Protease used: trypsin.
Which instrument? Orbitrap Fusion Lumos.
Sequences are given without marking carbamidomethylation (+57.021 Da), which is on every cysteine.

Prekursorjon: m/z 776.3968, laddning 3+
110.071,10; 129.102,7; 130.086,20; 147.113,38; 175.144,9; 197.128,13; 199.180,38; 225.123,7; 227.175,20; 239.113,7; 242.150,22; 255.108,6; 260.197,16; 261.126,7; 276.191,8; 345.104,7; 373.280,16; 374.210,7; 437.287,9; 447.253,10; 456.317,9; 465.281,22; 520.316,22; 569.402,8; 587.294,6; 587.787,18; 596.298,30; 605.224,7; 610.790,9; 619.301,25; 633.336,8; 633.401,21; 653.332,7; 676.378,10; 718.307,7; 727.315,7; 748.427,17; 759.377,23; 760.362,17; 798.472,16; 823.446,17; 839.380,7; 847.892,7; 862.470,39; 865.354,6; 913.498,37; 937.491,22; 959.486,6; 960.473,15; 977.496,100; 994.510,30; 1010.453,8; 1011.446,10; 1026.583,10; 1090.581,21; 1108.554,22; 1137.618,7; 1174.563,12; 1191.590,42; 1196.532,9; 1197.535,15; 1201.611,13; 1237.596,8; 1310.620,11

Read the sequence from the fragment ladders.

The precursor m/z of 776.3968 at charge 3+ translates to a neutral mass of 2326.169 Da.

For the y series, read from the C-terminus and start from water plus a proton (19.018):
y1 147.113: +128.095 = K
y2 260.197: +113.084 = L/I
y3 373.280: +113.083 = L/I
y4 520.316: +147.036 = M(+15.99)
y5 633.401: +113.085 = L/I
y6 748.427: +115.026 = D
y7 862.470: +114.043 = N
y8 977.496: +115.026 = D
y9 1090.581: +113.085 = L/I
Subtract the last y ion from the whole peptide (MH+): 1236.59 = an open gap

b series, read from the N-terminus, starting from a proton (1.007):
b2 227.175: +226.168 = maybe L/I + L/I
b4 465.281: +238.106 = a gap that could be H + T
b6 676.378: +211.097 = a gap that could be N + P
b7 823.446: +147.068 = F
b8 937.491: +114.045 = N
b9 994.510: +57.019 = G
b10 1108.554: +114.044 = N
b11 1237.596: +129.042 = maybe E

Partial sequence: [226.168][238.106][211.097]FNGN[129.042]LDNDLM[+15.9949]LLK. L = Leu or Ile.

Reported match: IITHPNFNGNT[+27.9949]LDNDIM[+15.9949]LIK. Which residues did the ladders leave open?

II accounts for the 226.168 gap (calc. 226.168).
TH accounts for the 238.106 gap (calc. 238.107).
PN accounts for the 211.097 gap (calc. 211.096).
T[+27.9949] accounts for the 129.042 gap (calc. 129.043).
Calculated mass 2326.163 Da; observed 2326.169 Da.

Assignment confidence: highly likely
Assignments:
imm H: 110.071
y1-H2O+: 129.102
y1-NH3+: 130.086
y1+: 147.113
a2+: 199.180
b2+: 227.175
int(TH): 239.113
y2+: 260.197
int(IM[+15.9949]): 261.126
int(DND): 345.104
y3+: 373.280
int(IM[+15.9949]L): 374.210
a4+: 437.287
y4-CH4SO+: 456.317
b4+: 465.281
y4+: 520.316
y5-CH4SO+: 569.402
b11-NH3++: 610.790
b11++: 619.301
y5+: 633.401
b6+: 676.378
y6+: 748.427
y7-CH4SO+: 798.472
b7+: 823.446
b15-NH3++: 839.380
b15++: 847.892
y7+: 862.470
y8-CH4SO+: 913.498
b8+: 937.491
y8-H2O+: 959.486
y8-NH3+: 960.473
y8+: 977.496
b9+: 994.510
y9-CH4SO+: 1026.583
y9+: 1090.581
b10+: 1108.554
y10-H2O+: 1201.611
b11+: 1237.596